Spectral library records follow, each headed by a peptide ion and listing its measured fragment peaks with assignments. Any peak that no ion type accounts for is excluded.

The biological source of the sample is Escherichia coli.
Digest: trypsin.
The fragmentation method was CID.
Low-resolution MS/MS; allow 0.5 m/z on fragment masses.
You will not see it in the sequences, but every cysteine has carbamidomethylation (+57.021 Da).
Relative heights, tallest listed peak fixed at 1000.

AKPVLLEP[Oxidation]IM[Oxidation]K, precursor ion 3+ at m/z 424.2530
  200.12[47] <b2>
  260.73[439] <y4++>
  311.80[345] <b6++>
  325.16[113] <y5++>
  376.27[1000] <b7++>
  379.08[50] <b4-NH3>
  381.77[295] <y6++>
  389.08[103] <y3-H2O>
  396.13[147] <b4>
  492.16[48] <b5-NH3>
  509.23[268] <b5>
  510.19[117] <b5 isotope>
  520.16[851] <y4>
  521.16[229] <y4 isotope>
  536.35[172] <y9++>
  562.70[52] <b10++>
  622.36[136] <b6>
  623.34[74] <b6 isotope>
  631.19[45] <y5-H2O>
  649.21[346] <y5>
  650.23[94] <y5 isotope>
  751.30[166] <b7>
  752.34[73] <b7 isotope>
  762.23[81] <y6>
Estimated confidence: probable

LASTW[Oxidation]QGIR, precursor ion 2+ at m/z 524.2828
  175.13[56] <y1>
  185.11[71] <b2>
  271.99[44] <b3>
  345.15[74] <y3>
  355.06[102] <b4-H2O>
  373.13[126] <b4>
  432.22[164] <y7++>
  473.15[104] <y4>
  515.07[1000] <p-H2O++>
  575.14[39] <b5>
  657.24[233] <y5-H2O>
  776.27[85] <y6>
  856.26[61] <b8-NH3>
  863.30[318] <y7>
  864.33[102] <y7 isotope>
  873.34[42] <b8>
  916.38[118] <y8-H2O>
Estimated confidence: probable